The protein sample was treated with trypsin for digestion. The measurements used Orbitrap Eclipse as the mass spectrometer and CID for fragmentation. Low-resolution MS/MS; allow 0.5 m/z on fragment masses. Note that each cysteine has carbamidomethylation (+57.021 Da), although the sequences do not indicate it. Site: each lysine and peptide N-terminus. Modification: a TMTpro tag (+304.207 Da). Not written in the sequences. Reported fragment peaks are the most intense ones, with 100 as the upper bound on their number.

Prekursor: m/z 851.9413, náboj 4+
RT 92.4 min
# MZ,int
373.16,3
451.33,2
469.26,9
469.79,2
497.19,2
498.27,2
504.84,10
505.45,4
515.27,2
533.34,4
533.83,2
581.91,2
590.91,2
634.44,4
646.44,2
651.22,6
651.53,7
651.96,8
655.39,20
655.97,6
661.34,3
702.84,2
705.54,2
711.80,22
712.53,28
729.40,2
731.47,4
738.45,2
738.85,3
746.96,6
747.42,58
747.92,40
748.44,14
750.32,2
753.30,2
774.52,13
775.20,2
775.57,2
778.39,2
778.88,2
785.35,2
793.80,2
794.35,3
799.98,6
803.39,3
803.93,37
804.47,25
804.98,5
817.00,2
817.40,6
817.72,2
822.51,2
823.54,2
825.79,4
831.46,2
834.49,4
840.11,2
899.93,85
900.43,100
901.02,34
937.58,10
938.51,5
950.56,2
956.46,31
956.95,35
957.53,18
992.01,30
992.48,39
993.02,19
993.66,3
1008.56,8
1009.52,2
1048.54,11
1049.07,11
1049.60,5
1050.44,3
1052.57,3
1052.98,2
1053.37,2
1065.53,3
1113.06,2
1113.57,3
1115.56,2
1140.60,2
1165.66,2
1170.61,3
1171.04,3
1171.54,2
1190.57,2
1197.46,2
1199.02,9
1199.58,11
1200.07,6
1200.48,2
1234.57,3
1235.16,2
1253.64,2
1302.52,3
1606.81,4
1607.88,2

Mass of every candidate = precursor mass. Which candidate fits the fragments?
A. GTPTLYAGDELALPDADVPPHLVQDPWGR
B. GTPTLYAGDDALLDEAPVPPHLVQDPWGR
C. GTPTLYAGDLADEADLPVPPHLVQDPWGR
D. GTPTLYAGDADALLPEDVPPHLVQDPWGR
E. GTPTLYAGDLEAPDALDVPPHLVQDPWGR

(A)

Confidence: near certain
Peak assignments:
469.26,b6 2+
498.27,y4-NH3
504.84,b7 2+
515.27,y4
651.53,y11 2+
655.39,b10 2+
661.34,b4
711.80,b11 2+
747.42,b12 2+
774.52,b5
803.93,b13 2+
900.43,y16 2+
937.58,b6
938.51,b6 isotope
956.95,y17 2+
992.48,y18 2+
1008.56,b7
1009.52,b7 isotope
1048.54,y19 2+
1052.57,b18 2+
1065.53,b8
1170.61,y21 2+
1199.58,y22 2+
1234.57,y23 2+